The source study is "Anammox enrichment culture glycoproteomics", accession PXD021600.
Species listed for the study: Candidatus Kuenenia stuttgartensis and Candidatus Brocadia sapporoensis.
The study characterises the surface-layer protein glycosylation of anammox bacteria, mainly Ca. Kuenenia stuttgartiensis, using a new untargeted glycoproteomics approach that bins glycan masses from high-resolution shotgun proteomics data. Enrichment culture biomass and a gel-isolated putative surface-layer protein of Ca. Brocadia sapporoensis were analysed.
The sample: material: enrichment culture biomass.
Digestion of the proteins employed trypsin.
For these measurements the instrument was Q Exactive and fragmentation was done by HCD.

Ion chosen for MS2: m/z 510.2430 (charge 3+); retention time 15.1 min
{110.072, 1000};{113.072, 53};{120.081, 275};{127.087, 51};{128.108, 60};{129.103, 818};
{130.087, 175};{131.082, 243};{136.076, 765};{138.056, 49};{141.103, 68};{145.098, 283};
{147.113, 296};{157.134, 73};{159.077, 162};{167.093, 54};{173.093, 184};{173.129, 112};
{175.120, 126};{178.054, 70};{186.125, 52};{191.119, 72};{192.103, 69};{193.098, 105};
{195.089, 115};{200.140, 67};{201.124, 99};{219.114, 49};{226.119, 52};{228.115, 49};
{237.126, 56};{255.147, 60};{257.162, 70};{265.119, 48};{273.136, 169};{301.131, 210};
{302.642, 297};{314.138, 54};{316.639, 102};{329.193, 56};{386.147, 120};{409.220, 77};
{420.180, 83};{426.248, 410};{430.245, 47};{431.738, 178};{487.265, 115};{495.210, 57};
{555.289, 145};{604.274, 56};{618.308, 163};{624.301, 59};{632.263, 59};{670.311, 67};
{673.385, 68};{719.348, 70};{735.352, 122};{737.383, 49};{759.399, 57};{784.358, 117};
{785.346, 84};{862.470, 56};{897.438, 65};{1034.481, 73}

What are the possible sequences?
HYHGHINDEPGPR (confidence 99%)

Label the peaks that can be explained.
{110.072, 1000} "Imm-H";{113.072, 53} "unknown";{120.081, 275} "unknown";{127.087, 51} "unknown";{128.108, 60} "unknown";{129.103, 818} "unknown";
{130.087, 175} "unknown";{131.082, 243} "unknown";{136.076, 765} "Imm-Y";{138.056, 49} "unknown";{141.103, 68} "unknown";{145.098, 283} "unknown";
{147.113, 296} "unknown";{157.134, 73} "unknown";{159.077, 162} "unknown";{167.093, 54} "unknown";{173.093, 184} "unknown";{173.129, 112} "unknown";
{175.120, 126} "y1";{178.054, 70} "unknown";{186.125, 52} "unknown";{191.119, 72} "unknown";{192.103, 69} "unknown";{193.098, 105} "unknown";
{195.089, 115} "unknown";{200.140, 67} "unknown";{201.124, 99} "unknown";{219.114, 49} "unknown";{226.119, 52} "unknown";{228.115, 49} "unknown";
{237.126, 56} "unknown";{255.147, 60} "y2-NH3";{257.162, 70} "unknown";{265.119, 48} "unknown";{273.136, 169} "a2";{301.131, 210} "b2";
{302.642, 297} "unknown";{314.138, 54} "unknown";{316.639, 102} "b5 2+";{329.193, 56} "y3";{386.147, 120} "unknown";{409.220, 77} "y4-NH3";
{420.180, 83} "b3-H2O";{426.248, 410} "y4";{430.245, 47} "unknown";{431.738, 178} "unknown";{487.265, 115} "unknown";{495.210, 57} "b4";
{555.289, 145} "y5";{604.274, 56} "a5";{618.308, 163} "unknown";{624.301, 59} "unknown";{632.263, 59} "b5";{670.311, 67} "y6";
{673.385, 68} "unknown";{719.348, 70} "unknown";{735.352, 122} "unknown";{737.383, 49} "unknown";{759.399, 57} "unknown";{784.358, 117} "y7";
{785.346, 84} "unknown";{862.470, 56} "unknown";{897.438, 65} "y8";{1034.481, 73} "y9"

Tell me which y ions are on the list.
y1, y3, y4, y5, y6, y7, y8 and y9.

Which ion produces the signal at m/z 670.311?
For m/z 670.311, the assignment is y6: the last 6 residues (DEPGPR), charge 1+.

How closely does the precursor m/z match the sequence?
The theoretical m/z is 510.2395, which gives an error of +6.8 ppm.